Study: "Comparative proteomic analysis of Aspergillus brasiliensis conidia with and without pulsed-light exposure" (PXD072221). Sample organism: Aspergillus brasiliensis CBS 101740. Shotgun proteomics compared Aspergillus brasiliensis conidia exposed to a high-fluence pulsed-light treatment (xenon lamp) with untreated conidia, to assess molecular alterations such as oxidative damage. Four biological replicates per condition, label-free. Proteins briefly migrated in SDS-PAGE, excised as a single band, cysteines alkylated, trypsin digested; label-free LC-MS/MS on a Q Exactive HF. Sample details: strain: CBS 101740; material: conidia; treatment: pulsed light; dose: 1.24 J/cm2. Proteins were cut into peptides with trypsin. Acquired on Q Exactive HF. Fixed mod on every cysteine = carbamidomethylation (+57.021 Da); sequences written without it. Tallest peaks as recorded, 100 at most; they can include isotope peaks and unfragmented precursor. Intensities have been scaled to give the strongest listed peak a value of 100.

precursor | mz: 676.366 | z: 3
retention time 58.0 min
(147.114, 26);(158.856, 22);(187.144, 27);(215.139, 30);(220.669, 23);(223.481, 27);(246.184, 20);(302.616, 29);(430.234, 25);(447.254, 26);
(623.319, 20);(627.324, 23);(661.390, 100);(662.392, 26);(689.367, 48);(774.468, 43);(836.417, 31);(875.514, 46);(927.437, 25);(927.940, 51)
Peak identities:
147.114 → y1
447.254 → y4
661.390 → y6
774.468 → y7
875.514 → y8
689.367 → b6
836.417 → b7
627.324 → b12++
430.234 → y4-NH3
187.144 → int. TI-CO
215.139 → int. TI
662.392 → y6 13C
Match: KSCISLFGSTATITIQATK
Conf.: strong, 90%
PTMs: only the fixed ones | Explained intensity: 67% | Cleavages seen: 7 of 18 | Organism: Aspergillus brasiliensis | Measured neutral mass: 2026.076 Da | Residues the ladder does not order: K1-L6, G8-A11, T14-I15, Q16-T18